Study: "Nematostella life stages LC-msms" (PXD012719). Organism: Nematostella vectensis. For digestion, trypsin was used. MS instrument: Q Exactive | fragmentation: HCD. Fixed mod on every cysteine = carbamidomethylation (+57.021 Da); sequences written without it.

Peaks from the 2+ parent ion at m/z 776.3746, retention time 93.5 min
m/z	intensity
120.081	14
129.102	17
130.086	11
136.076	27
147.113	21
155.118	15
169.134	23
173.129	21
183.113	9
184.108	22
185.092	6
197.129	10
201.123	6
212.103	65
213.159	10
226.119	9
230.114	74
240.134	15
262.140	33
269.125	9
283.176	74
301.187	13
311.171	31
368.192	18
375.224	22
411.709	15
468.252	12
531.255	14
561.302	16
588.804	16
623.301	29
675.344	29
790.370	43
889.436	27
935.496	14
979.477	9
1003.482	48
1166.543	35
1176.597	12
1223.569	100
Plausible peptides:
- AGTVGYNVDNWLDK [99%]
Molecular formula: C69H102N18O23 | Error: -1.2 ppm | Intensity explained: 67% | Bonds covered: 11 of 13 | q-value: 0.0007 | Protein match: Myosin motor domain-containing protein (NEMVEDRAFT_v1g4553, A7RUF9) | Organism: Nematostella vectensis | Order taken from the database: A1-T3
Annotated peaks: 129.102 (y1-H2O); 130.086 (y1-NH3); 136.076 (imm Y); 147.113 (y1); 173.129 (int(TV-CO)); 183.113 (int(TV-H2O)); 201.123 (int(TV)); 212.103 (b3-H2O); 230.114 (b3); 262.140 (y2); 311.171 (b4-H2O); 368.192 (b5-H2O); 375.224 (y3); 531.255 (b6-H2O); 561.302 (y4); 675.344 (y5); 790.370 (y6); 889.436 (y7); 1003.482 (y8); 1166.543 (y9); 1223.569 (y10)